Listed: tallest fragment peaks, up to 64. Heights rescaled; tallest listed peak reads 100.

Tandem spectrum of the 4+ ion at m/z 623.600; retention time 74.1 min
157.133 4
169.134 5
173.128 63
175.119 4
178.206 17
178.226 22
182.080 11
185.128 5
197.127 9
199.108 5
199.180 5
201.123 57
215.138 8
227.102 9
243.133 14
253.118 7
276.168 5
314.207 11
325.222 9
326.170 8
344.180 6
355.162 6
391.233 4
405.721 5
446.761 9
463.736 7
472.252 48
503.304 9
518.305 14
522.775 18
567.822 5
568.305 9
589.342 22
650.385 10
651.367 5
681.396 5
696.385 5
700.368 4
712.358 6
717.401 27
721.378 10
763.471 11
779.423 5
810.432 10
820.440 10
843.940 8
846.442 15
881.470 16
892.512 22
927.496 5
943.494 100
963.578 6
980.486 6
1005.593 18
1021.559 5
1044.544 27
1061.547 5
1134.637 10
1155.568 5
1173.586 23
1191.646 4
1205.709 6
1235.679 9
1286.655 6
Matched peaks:
175.119: y1
276.168: y2
518.305: y3
589.342: y4
717.401: y5
846.442: y6
943.494: y7
472.252: y7^2
1044.544: y8
522.775: y8^2
1173.586: y9
201.123: b2
314.207: b3
1205.709: b11
700.368: y5-17
463.736: y7-17^2
1155.568: y9-18
173.128: a2
169.134: int. PV-28
197.127: int. PV
199.108: int. TP
215.138: int. EI-28
227.102: int. PE
243.133: int. EI
325.222: int. PVK
326.170: int. PVE
344.180: int. IET
355.162: int. PEQ
650.385: int. PVKPVE
Leading candidate: SLLPVKPVEIEIETPEQAK[GG]TR, high
PTMs: a diglycine remnant of ubiquitin on K19 | Elemental formula: C110H187N29O36 | Calculated mass: 2490.3694 Da | Matched intensity: 65% | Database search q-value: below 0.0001 | Protein match: DNA repair protein complementing XP-C cells (XPC, Q01831) | Taxon: Homo sapiens | Residues whose order the peaks leave open: S1-L2, P4-E11

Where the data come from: The analysed material came from Homo sapiens. Sample details: strain: HEK293T; material: cells; genotype: mysterin RING finger and ATPase mutant (H4014N/K2426A/K2775A) overexpression; extract: K-ε-GG ubiquitin remnant peptide enrichment. Proteins were proteolysed with trypsin. Instrument: Orbitrap Fusion Lumos (fragmentation by HCD).